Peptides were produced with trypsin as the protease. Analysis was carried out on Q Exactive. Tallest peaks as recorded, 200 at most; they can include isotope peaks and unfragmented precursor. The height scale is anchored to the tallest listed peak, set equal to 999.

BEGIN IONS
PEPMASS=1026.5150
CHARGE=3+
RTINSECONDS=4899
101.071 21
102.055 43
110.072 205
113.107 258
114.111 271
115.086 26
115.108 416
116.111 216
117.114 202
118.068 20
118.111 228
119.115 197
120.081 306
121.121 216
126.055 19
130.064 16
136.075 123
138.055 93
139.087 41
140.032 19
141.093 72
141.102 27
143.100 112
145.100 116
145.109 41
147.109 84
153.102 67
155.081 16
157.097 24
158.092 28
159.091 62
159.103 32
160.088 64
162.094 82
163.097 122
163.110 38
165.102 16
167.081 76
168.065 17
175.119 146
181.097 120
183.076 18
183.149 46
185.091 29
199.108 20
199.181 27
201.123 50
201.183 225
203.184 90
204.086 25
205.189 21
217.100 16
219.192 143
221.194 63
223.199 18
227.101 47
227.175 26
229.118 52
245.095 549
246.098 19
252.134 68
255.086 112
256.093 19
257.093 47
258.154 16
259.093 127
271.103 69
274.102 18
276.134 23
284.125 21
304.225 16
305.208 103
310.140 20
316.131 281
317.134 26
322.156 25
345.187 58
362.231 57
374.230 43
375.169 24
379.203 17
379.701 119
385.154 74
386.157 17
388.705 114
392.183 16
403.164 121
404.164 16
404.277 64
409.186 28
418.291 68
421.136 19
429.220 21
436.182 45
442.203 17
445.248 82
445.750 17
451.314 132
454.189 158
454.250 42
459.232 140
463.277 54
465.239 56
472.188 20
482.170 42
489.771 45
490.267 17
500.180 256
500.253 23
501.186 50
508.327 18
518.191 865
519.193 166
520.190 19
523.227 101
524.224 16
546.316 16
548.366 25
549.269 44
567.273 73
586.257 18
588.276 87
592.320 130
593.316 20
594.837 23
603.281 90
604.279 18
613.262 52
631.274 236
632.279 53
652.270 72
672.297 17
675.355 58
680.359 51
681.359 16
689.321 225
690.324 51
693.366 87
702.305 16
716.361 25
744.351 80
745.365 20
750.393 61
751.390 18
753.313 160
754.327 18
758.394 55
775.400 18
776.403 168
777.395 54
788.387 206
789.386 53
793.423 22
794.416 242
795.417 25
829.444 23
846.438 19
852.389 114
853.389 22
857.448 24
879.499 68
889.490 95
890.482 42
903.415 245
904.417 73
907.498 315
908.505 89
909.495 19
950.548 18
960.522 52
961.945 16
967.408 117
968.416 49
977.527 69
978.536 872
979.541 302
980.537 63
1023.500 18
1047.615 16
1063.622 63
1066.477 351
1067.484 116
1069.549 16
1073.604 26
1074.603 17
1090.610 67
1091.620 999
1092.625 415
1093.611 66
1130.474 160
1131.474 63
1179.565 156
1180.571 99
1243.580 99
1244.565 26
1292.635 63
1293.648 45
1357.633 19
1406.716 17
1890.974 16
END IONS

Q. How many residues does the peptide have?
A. Peptide length = 25 residues.

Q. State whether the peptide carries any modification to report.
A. Yes. The peptide carries the following: an iTRAQ 8-plex tag on the N-terminus, oxidation on M10 and oxidation on M24.

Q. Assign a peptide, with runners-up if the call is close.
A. [iTRAQ8plex]-GTETTLALPM[Oxidation]ASDLLLYDVTENSM[Oxidation]R
Conf.: 99%

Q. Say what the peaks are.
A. 102.055 (imm(E)) | 113.107 (reporter) | 114.111 (reporter) | 115.108 (reporter) | 116.111 (reporter) | 117.114 (reporter) | 118.111 (reporter) | 119.115 (reporter) | 121.121 (reporter) | 136.075 (imm(Y)) | 158.092 (y_1-NH3) | 175.119 (y_1) | 256.093 (internal ASD-H2O) | 258.154 (y_2-CH4SO) | 274.102 (internal ASD) | 316.131 (internal PM[Oxidation]A) | 317.134 (internal PM[Oxidation]A iso1) | 322.156 (y_2) | 345.187 (y_3-CH4SO) | 362.231 (b_1) | 403.164 (internal PM[Oxidation]AS) | 404.164 (internal PM[Oxidation]AS iso1) | 409.186 (y_3) | 421.136 (internal M[Oxidation]ASD) | 459.232 (y_4-CH4SO) | 463.277 (b_2) | 518.191 (internal PM[Oxidation]ASD) | 519.193 (internal PM[Oxidation]ASD iso1) | 523.227 (y_4) | 592.320 (b_3) | 631.274 (internal PM[Oxidation]ASDL) | 632.279 (internal PM[Oxidation]ASDL iso1) | 652.270 (y_5) | 675.355 (b_4-H2O) | 689.321 (y_6-CH4SO) | 690.324 (y_6-CH4SO iso1) | 693.366 (b_4) | 753.313 (y_6) | 776.403 (b_5-H2O) | 788.387 (y_7-CH4SO) | 789.386 (y_7-CH4SO iso1) | 794.416 (b_5) | 795.417 (b_5 iso1) | 852.389 (y_7) | 853.389 (y_7 iso1) | 879.499 (a_6) | 889.490 (b_6-H2O) | 903.415 (y_8-CH4SO) | 904.417 (y_8-CH4SO iso1) | 907.498 (b_6) | 908.505 (b_6 iso1) | 960.522 (b_7-H2O) | 967.408 (y_8) | 968.416 (y_8 iso1) | 978.536 (b_7) | 979.541 (b_7 iso1) | 980.537 (b_7 iso2) | 1063.622 (a_8) | 1066.477 (y_9-CH4SO) | 1067.484 (y_9-CH4SO iso1) | 1073.604 (b_8-H2O) | 1074.603 (b_8-H2O iso1) | 1091.620 (b_8) | 1092.625 (b_8 iso1) | 1130.474 (y_9) | 1131.474 (y_9 iso1) | 1179.565 (y_10-CH4SO) | 1180.571 (y_10-CH4SO iso1) | 1292.635 (y_11-CH4SO) | 1293.648 (y_11-CH4SO iso1)

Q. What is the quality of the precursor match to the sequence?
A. Theoretical m/z = 1026.5157, thus error = -0.6 ppm.